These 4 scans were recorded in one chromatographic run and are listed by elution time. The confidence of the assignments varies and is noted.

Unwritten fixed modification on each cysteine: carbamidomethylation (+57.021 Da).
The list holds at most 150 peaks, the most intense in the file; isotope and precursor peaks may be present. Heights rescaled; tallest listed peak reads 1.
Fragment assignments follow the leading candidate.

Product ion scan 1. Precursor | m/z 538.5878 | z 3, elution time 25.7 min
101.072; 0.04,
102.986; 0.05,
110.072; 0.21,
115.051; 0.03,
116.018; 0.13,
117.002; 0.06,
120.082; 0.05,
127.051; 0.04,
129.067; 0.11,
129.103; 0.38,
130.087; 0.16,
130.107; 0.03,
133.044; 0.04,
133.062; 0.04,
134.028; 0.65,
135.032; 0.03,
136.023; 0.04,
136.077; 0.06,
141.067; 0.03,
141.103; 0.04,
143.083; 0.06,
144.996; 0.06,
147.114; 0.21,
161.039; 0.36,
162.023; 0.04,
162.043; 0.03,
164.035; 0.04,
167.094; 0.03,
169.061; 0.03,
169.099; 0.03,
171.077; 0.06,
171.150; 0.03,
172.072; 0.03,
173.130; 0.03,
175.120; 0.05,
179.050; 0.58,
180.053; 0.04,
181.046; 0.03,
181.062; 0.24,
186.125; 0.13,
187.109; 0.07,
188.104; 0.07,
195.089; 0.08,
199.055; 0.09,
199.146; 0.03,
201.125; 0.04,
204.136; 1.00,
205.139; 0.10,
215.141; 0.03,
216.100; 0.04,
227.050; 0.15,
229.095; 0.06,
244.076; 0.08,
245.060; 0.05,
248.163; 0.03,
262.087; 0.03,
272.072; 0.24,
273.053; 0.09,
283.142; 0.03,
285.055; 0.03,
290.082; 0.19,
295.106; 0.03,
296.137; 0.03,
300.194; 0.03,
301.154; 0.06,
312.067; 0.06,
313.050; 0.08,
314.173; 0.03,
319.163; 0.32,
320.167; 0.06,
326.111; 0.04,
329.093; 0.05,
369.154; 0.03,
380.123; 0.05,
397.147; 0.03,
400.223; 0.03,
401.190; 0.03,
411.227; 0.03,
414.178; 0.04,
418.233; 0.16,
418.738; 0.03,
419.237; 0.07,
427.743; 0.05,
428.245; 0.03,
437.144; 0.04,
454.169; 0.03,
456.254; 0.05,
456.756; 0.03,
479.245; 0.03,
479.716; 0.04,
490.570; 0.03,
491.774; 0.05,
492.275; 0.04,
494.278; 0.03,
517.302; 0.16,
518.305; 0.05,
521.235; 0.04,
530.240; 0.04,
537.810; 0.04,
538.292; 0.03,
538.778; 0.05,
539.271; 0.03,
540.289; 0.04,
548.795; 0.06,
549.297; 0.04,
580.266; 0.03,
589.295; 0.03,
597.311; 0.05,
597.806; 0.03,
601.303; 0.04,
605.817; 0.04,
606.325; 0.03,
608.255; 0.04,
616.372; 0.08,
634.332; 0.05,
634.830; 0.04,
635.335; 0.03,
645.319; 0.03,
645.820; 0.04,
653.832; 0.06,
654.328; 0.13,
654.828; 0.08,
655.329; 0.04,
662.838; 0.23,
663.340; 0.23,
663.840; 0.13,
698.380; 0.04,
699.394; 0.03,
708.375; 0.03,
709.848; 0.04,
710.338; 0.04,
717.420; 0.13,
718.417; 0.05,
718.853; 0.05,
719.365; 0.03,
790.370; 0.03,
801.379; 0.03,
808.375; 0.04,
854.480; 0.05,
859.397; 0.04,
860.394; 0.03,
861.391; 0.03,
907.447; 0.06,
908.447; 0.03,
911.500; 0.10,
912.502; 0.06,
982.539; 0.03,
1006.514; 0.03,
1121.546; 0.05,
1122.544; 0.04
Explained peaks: y1 = 147.114, y2 = 204.136, y3 = 319.163, y4 = 418.233, y5 = 517.302, y6 = 616.372, y7 = 717.420, y8 = 854.480, y8++ = 427.743, y9 = 911.500, y9++ = 456.254, y10 = 982.539, y10++ = 491.774, y11++ = 548.795, y12++ = 605.817, y13++ = 634.332, y14++ = 662.838, b2 = 290.082, y1-H2O = 129.103, y1-NH3 = 130.087, y2-H2O = 186.125, y2-NH3 = 187.109, y3-H2O = 301.154, y4-H2O = 400.223, y14-H2O++ = 653.832, y14-NH3++ = 654.328, y15-NH3++ = 718.853, b2-H2O = 272.072, b2-NH3 = 273.053, b3-H2O = 329.093, a1 = 133.044, a2 = 262.087, AG-CO internal = 101.072, GG internal = 115.051, AG internal = 129.067, GH-CO internal = 167.094, VV-CO internal = 171.150, GN internal = 172.072, TV-CO internal = 173.130, GH internal = 195.089, VV internal = 199.146, TV internal = 201.125, NN internal = 229.095, GHT internal = 296.137, TVV internal = 300.194, VVD internal = 314.173, imm. H = 110.072, y1-H2O M+1 = 130.107, y2 M+1 = 205.139, y3 M+1 = 320.167, y4 M+1 = 419.237, y8++ M+1 = 428.245, y9++ M+1 = 456.756, y10++ M+1 = 492.275, y5 M+1 = 518.305, y11++ M+1 = 549.297, y13++ M+1 = 634.830, y13++ M+2 = 635.335, y14-NH3++ M+1 = 654.828, y14-NH3++ M+2 = 655.329, y14++ M+1 = 663.340, y14++ M+2 = 663.840, y7 M+1 = 718.417, y9 M+1 = 912.502
First choice: CQ[+0.9840]GGNNAGHTVVVDGK (near certain)

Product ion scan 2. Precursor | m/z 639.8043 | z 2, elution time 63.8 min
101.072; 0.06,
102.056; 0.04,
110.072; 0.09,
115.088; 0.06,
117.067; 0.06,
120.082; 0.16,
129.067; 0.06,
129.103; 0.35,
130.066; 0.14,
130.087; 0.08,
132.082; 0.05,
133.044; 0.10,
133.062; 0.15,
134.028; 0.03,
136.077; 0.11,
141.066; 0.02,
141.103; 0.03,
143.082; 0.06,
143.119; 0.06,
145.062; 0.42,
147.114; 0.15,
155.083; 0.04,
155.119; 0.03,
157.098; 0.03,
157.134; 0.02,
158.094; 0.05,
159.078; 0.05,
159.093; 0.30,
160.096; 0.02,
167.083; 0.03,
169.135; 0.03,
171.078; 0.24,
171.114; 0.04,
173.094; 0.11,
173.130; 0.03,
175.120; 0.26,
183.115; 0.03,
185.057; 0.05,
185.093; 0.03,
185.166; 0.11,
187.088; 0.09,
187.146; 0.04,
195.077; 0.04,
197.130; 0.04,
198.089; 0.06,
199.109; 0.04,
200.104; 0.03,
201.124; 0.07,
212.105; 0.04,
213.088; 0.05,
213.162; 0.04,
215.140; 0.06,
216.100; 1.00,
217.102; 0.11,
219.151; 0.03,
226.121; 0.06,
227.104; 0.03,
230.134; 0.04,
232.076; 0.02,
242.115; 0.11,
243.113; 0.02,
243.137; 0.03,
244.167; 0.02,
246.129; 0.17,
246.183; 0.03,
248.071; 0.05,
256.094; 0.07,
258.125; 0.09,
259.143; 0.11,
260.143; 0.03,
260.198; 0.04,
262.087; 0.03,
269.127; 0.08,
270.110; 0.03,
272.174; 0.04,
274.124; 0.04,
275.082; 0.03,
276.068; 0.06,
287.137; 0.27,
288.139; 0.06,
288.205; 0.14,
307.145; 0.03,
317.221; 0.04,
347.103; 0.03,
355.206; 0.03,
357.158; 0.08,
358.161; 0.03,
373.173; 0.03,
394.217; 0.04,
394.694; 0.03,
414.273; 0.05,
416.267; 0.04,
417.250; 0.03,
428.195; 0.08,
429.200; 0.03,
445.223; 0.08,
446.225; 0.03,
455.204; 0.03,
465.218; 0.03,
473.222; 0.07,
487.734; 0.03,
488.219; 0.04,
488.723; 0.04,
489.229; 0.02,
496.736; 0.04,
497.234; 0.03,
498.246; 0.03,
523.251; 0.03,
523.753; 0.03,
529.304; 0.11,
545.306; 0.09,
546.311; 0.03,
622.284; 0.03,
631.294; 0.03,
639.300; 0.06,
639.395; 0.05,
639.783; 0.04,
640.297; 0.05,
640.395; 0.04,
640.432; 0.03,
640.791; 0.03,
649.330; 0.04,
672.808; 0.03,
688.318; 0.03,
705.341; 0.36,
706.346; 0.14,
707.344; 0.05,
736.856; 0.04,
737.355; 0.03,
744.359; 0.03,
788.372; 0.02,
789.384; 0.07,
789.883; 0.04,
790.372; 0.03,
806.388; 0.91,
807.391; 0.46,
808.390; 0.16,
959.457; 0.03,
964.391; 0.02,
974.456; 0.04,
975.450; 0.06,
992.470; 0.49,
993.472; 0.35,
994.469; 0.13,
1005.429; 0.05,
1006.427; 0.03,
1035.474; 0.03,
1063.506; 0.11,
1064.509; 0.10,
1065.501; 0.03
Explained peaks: y1 = 175.120, y2 = 288.205, y3 = 416.267, y4 = 545.306, y5 = 705.341, y6 = 806.388, y7 = 992.470, y7++ = 496.736, y8 = 1063.506, b2 = 145.062, b3 = 216.100, b4 = 287.137, b5 = 473.222, y1-NH3 = 158.094, y5-NH3 = 688.318, y6-H2O = 788.372, y6-H2O++ = 394.694, y7-H2O = 974.456, y7-NH3 = 975.450, y7-H2O++ = 487.734, y8-H2O++ = 523.251, b3-H2O = 198.089, b4-H2O = 269.127, b5-H2O = 455.204, a2 = 117.067, a4 = 259.143, a5 = 445.223, parent-NH3++ = 631.294, AA-CO internal = 115.088, GA internal = 129.067, AA internal = 143.082, GAA internal = 200.104, AW internal = 258.125, WT-CO internal = 260.143, TC internal = 262.087, WT internal = 288.139, imm. Q = 101.072, imm. C(cam) = 133.044, imm. W = 159.093, imm. W M+1 = 160.096, b3 M+1 = 217.102, a5 M+1 = 446.225, y7++ M+1 = 497.234, y8-H2O++ M+1 = 523.753, y4 M+1 = 546.311, y5 M+1 = 706.346, y5 M+2 = 707.344, y6 M+1 = 807.391, y6 M+2 = 808.390, y7 M+1 = 993.472, y7 M+2 = 994.469, y8 M+1 = 1064.509
First choice: SGAAWTCQ[+0.9840]QLR (toss-up); else SGAAWTCQQ[+0.9840]LR (toss-up)
The fragments leave the site open.

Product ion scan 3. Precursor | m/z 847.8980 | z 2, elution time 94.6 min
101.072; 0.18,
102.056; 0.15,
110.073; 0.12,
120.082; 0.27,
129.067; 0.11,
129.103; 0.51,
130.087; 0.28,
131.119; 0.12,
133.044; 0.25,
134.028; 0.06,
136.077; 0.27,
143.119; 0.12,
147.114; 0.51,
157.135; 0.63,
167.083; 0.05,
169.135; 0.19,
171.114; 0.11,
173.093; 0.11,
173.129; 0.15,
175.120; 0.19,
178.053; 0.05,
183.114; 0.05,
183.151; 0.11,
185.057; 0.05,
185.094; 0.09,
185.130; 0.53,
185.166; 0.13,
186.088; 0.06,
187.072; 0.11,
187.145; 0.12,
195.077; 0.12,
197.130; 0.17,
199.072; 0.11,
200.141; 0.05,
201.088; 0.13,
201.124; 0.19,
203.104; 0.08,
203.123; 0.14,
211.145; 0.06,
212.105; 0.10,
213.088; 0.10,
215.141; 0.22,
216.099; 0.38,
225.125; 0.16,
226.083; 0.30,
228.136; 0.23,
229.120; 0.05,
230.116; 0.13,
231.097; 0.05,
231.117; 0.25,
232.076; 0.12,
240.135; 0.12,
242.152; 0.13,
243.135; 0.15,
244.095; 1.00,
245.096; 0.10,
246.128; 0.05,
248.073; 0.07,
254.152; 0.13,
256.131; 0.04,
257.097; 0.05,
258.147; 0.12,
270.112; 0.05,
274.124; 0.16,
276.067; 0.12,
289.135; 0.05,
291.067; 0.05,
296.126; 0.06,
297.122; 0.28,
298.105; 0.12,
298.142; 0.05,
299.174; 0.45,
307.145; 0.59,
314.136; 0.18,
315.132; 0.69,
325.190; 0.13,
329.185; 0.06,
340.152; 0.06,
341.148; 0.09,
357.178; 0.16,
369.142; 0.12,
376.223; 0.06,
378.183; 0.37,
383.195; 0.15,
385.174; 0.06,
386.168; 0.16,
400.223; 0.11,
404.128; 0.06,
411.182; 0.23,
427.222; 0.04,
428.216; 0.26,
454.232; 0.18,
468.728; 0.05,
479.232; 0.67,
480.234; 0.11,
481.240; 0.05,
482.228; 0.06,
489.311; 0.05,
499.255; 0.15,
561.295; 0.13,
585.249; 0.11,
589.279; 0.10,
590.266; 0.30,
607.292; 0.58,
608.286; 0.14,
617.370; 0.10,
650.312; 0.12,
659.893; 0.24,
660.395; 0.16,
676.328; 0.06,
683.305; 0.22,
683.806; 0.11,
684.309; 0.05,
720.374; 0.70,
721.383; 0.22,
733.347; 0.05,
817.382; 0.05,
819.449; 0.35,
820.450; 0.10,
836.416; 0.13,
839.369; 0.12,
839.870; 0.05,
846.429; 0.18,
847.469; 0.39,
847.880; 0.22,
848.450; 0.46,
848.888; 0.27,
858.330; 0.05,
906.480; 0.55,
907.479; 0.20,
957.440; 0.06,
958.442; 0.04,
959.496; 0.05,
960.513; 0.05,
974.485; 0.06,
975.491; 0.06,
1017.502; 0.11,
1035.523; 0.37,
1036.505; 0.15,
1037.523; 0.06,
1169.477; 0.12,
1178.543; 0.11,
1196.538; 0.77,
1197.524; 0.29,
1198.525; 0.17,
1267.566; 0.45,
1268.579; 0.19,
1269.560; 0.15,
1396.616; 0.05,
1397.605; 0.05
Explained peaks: y1 = 147.114, y2 = 307.145, y3 = 378.183, y4 = 479.232, y5 = 607.292, y6 = 720.374, y7 = 819.449, y8 = 906.480, y9 = 1035.523, b2 = 185.130, b3 = 299.174, b4 = 428.216, b5 = 499.255, y1-H2O = 129.103, y1-NH3 = 130.087, y2-H2O = 289.135, y5-H2O = 589.279, y5-NH3 = 590.266, y9-H2O = 1017.502, b5-NH3 = 482.228, b8-NH3 = 858.330, a2 = 157.135, a4 = 400.223, NEA-H2O internal = 297.122, NEA internal = 315.132, LNE internal = 357.178, imm. Q = 101.072, imm. E = 102.056, imm. C(cam) = 133.044, y4 M+1 = 480.234, y4 M+2 = 481.240, y6 M+1 = 721.383, y7 M+1 = 820.450, y8 M+1 = 907.479
First choice: ALNEACESVIQTACK via the M+1 peak (very likely)

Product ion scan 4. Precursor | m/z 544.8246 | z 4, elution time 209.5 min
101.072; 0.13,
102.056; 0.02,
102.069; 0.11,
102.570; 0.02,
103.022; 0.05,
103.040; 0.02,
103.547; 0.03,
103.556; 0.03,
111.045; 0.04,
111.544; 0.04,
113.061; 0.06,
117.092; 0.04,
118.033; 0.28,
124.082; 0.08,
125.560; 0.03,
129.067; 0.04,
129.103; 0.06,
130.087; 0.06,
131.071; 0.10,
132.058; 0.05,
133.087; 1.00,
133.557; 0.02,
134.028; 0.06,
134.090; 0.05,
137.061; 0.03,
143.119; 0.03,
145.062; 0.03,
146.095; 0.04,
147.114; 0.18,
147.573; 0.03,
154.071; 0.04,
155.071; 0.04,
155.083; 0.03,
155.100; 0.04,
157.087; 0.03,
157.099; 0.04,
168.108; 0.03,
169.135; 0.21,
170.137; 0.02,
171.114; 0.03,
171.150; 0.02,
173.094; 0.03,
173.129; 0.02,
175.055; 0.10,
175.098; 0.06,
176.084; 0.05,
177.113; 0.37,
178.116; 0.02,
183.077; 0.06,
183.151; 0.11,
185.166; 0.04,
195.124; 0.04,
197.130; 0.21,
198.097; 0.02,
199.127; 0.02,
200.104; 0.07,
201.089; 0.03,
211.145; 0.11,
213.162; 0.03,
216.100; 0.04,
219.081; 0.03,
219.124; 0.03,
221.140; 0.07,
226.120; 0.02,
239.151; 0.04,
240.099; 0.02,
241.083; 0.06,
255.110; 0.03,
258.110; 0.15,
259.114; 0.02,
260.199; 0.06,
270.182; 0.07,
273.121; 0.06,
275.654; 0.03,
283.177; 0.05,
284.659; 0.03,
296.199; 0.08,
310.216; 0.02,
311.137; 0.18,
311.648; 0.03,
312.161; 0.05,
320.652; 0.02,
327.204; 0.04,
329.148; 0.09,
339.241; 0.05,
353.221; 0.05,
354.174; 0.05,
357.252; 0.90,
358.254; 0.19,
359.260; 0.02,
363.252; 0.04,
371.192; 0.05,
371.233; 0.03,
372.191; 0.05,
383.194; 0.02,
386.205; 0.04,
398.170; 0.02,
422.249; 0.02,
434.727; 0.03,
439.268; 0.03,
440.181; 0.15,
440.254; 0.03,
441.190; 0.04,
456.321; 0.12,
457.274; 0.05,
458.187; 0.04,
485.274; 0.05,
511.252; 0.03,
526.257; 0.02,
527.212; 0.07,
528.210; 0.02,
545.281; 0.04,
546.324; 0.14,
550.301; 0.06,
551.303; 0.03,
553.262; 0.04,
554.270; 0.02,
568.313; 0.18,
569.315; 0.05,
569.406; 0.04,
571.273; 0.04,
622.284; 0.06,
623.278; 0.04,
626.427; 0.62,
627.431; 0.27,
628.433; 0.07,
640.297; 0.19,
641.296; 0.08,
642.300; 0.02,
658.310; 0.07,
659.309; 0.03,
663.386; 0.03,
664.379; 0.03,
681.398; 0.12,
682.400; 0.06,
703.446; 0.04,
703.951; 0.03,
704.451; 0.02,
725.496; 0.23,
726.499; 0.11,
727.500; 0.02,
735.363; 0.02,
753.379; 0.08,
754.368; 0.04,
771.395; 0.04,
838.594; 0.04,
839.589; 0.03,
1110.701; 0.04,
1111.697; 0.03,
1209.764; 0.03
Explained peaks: y1 = 147.114, y2 = 260.199, y3 = 357.252, y4 = 456.321, y5 = 569.406, y6 = 626.427, y7 = 725.496, y7++ = 363.252, y11 = 1110.701, y12 = 1209.764, y14++ = 703.446, b2 = 201.089, b3 = 329.148, b4 = 458.187, b5 = 571.273, b6 = 658.310, b7 = 771.395, y1-H2O = 129.103, y1-NH3 = 130.087, y3-H2O = 339.241, b2-H2O = 183.077, b3-H2O = 311.137, b4-H2O = 440.181, b5-H2O = 553.262, b6-H2O = 640.297, b7-H2O = 753.379, b7-NH3 = 754.368, a1 = 102.056, a2 = 173.094, GSQ-H2O internal = 255.110, LVG internal = 270.182, GSQ internal = 273.121, PVV internal = 296.199, LPV internal = 310.216, PVVG internal = 353.221, QEL internal = 371.192, VGSQ internal = 372.191, GSQL internal = 386.205, PVVGS internal = 440.254, PVVGSQ internal = 568.313, imm. Q = 101.072, y3 M+1 = 358.254, y3 M+2 = 359.260, b5-H2O M+1 = 554.270, PVVGSQ internal M+1 = 569.315, y6 M+1 = 627.431, y6 M+2 = 628.433, b6-H2O M+1 = 641.296, b6-H2O M+2 = 642.300, b6 M+1 = 659.309, y14++ M+1 = 703.951, y14++ M+2 = 704.451, y7 M+1 = 726.499, y7 M+2 = 727.500, y11 M+1 = 1111.697
First choice: EAQELSLPVVGSQLVGLVPLK (near certain)

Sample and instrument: Biological source: Homo sapiens. Conditions of this sample: method: Q Exactive, LC-MS/MS. The proteins underwent trypsin digestion. Fragmentation type: HCD.